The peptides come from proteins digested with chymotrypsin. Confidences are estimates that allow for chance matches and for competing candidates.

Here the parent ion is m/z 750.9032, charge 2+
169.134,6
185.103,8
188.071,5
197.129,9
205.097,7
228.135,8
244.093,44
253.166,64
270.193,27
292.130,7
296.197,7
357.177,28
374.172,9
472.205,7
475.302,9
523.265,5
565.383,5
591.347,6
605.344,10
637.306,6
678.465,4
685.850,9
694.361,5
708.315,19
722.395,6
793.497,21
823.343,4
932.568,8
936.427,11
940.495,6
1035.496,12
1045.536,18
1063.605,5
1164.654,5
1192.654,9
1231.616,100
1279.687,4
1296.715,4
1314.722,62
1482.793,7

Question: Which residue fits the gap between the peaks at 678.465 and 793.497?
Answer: They sit 115.032 apart, and that matches aspartate (D) (residue mass 115.027).

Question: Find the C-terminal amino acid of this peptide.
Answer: That is tryptophan (W).

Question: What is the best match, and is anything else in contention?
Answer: IRPVVIDRMESW - secure, 99%

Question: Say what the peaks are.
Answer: y10 (1231.616) | b2-NH3 (253.166) | b2 (270.193) | b7 (793.497) | y5 (708.315) | y8 (1035.496) | y7 (936.427) | b10 2+ (605.344) | internal PV (197.129) | b8 2+ (475.302) | b10-NH3 (1192.654) | y11-NH3 2+ (685.850) | b8-NH3 (932.568) | y2 (292.130) | y1 (205.097) | internal PVV (296.197) | internal PV-CO (169.134) | b9-NH3 (1063.605) | y11 2+ (694.361) | b5 (565.383) | b6 (678.465) | b11 (1296.715) | y6 (823.343) | b11-NH3 (1279.687)

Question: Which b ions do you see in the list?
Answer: b2, b5, b6, b7, b8, b10 and b11.

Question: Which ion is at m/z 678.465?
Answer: The ion observed at m/z 678.465 is b6. It represents the first 6 residues (IRPVVI), charge 1+.

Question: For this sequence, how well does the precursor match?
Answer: With a calculated m/z of 750.9032, the error comes to 0.0 ppm.